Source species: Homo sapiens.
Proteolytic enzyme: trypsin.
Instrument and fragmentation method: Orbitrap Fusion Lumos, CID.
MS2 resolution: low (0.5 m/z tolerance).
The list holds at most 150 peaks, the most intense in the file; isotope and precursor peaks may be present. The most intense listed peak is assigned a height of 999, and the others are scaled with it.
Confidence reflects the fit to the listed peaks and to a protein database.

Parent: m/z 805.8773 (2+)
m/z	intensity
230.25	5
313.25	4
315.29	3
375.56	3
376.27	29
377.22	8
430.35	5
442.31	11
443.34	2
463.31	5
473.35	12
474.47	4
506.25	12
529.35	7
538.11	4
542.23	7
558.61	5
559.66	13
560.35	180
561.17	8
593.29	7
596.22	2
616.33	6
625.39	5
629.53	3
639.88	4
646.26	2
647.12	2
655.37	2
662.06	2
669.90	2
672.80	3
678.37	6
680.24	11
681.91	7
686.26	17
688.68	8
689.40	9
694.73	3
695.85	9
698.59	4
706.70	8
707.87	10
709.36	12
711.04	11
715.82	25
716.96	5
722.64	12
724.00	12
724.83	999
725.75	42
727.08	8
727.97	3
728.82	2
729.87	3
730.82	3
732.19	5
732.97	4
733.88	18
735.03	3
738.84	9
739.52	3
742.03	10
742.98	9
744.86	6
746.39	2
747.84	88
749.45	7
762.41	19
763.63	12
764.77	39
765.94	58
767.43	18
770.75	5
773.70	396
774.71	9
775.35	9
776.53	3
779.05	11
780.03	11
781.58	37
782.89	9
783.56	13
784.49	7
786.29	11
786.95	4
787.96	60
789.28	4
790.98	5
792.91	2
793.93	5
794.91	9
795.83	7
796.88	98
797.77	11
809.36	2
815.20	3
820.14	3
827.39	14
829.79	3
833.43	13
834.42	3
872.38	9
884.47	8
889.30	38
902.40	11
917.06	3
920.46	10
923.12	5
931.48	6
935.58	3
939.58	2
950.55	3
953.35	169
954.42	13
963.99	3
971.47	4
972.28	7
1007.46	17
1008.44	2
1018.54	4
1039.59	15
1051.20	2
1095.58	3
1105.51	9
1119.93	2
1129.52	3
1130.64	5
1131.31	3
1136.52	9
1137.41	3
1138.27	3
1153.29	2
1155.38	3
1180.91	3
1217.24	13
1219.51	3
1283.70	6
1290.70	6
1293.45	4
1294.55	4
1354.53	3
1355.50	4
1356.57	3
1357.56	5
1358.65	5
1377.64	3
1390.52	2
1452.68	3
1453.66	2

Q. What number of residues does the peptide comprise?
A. The peptide has 10 residues.

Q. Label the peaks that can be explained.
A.
376.27 → y1 +K[TMT6plex]
560.35 → y3 +PS
953.35 → b7-H3PO4
796.88 → precursor-H2O++
561.17 → y3 isotope
954.42 → b7-H3PO4 isotope

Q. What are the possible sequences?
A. {"[TMT6plex]-M[Oxidation]ESSFGS[Phospho]PSK[TMT6plex]": "98%"}

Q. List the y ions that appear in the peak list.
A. y1 and y3.